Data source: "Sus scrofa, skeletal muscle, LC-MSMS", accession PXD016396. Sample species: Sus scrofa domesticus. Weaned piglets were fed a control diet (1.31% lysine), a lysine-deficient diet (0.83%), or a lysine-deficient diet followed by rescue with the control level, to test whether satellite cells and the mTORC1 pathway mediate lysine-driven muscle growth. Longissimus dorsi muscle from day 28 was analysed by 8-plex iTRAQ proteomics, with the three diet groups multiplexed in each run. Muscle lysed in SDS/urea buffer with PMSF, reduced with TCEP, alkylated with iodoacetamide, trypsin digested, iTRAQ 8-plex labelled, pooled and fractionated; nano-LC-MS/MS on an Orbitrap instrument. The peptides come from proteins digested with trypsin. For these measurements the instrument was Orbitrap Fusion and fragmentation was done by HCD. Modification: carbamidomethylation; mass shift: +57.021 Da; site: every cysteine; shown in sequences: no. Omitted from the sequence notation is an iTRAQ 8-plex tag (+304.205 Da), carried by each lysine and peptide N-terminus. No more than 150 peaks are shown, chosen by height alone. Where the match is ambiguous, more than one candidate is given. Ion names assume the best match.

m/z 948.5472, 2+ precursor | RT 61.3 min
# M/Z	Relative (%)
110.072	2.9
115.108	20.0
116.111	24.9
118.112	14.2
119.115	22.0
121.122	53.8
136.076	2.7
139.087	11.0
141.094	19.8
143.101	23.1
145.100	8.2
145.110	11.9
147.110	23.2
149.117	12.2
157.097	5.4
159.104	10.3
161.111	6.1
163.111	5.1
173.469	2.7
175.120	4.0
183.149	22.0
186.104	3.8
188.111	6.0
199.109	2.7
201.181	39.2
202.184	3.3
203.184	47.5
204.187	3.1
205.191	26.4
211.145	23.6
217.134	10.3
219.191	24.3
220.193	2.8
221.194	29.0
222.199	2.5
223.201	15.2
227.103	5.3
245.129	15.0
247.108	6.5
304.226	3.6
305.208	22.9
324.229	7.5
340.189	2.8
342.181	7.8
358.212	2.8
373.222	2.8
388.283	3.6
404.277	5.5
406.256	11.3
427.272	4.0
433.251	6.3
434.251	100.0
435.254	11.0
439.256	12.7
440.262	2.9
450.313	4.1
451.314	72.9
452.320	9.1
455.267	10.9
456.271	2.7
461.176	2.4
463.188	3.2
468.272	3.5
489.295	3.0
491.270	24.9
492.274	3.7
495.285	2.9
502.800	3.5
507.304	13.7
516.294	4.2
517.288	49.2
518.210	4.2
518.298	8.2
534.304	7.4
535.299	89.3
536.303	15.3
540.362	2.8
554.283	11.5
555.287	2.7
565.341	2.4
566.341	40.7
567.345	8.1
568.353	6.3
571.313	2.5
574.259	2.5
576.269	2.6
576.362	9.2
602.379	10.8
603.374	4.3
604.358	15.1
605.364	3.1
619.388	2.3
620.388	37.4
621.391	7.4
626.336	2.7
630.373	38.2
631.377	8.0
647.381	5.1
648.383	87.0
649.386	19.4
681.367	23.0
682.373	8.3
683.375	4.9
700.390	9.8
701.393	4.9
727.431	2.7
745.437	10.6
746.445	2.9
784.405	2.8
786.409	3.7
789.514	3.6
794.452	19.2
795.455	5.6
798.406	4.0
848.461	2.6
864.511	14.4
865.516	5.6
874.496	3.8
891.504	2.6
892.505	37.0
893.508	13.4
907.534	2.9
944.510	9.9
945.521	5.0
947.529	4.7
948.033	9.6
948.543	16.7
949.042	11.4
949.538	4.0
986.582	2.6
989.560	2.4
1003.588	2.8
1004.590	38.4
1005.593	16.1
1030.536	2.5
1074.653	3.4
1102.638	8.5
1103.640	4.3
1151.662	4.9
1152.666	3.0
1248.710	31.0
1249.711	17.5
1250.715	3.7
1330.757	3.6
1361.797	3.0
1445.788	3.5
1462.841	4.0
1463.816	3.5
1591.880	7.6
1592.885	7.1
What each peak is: y1 (451.31), y2 (566.34), y3 (681.37), y4 (794.45), y5 (907.53), y6 (1004.59), y6^2 (502.80), y7 (1151.66), y8 (1248.71), y9 (1361.80), y10 (1462.84), b1 (434.25), b2 (535.30), b3 (648.38), b4 (745.44), b5 (892.51), b6 (989.56), b7 (1102.64), b9 (1330.76), b10 (1445.79), y6-H2O (986.58), b2-H2O (517.29), b3-H2O (630.37), b4-H2O (727.43), b5-H2O (874.50), a1 (406.26), a2 (507.30), a3 (620.39), a5 (864.51), a7 (1074.65), prec^2 (948.54), internal LP-CO (183.15), internal LP (211.15), internal PF-CO (217.13), internal PF (245.13), internal PII (324.23), internal PFP (342.18), internal LPF (358.21), internal PIID (439.26), internal PIIDD (554.28), internal PFPIID (683.38), reporter ion (115.11), reporter ion (116.11), reporter ion (118.11), reporter ion (119.12), reporter ion (121.12), b1 iso1 (435.25), internal PIID iso1 (440.26), y1 iso1 (452.32), b2 iso1 (536.30), internal PIIDD iso1 (555.29), y2 iso1 (567.35), y2 iso2 (568.35), a3 iso1 (621.39), b3-H2O iso1 (631.38), b3 iso1 (649.39), y3 iso1 (682.37), b4 iso1 (746.45), y4 iso1 (795.46), a5 iso1 (865.52), b5 iso1 (893.51), prec^2 iso1 (949.04), prec^2 iso2 (949.54), y6 iso1 (1005.59), b7 iso1 (1103.64), y7 iso1 (1152.67), y8 iso1 (1249.71), y8 iso2 (1250.72)
Candidate: ETLPFPIIDDK - 0.99
PTMs: only the fixed ones
Molecular formula: C74[13C]14H142N18[15N]2O25
Calculated mass: 1895.0865 Da
Mass error: -3.5 ppm
Matched intensity: 65%
Cleavages seen: 10 of 10
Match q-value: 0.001
Neutral mass: 1895.080 Da
Order not shown by the fragments: none